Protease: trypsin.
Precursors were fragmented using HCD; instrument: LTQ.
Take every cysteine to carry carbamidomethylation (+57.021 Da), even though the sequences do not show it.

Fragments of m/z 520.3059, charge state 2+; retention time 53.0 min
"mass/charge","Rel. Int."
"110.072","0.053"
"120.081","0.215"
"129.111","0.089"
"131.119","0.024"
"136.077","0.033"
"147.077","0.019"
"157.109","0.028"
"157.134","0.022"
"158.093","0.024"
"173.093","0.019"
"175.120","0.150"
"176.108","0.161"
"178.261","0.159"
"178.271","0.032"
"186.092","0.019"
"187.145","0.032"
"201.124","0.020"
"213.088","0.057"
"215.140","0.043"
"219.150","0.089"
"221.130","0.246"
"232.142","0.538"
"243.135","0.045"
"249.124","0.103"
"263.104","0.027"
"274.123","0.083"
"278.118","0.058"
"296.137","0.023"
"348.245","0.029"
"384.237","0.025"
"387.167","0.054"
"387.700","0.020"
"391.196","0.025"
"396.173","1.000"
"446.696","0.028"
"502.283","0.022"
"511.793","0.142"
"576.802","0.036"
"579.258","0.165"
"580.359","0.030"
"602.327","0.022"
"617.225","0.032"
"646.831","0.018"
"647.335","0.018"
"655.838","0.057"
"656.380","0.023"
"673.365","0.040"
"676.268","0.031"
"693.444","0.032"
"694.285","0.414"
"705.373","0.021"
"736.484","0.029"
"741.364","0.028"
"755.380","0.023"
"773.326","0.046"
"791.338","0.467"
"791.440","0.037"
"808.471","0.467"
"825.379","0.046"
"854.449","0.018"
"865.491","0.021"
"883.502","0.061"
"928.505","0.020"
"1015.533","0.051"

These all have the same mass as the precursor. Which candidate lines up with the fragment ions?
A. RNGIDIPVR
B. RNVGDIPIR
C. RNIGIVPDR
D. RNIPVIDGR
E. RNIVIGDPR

It is D, RNIPVIDGR. Matched b and y ions per candidate: 4 for A, 3 for B, 6 for C, 9 for D and 5 for E.

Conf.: almost certain, 99%
Fragment ions:
y(1)-18 157.109
y(1)-17 158.093
y(1) 175.120
y(2) 232.142
b(3) 384.237
p-17^2 511.793
b(5) 580.359
y(6) 656.380
b(6) 693.444
b(7)-17 791.440
b(7) 808.471
b(8) 865.491
y(8) 883.502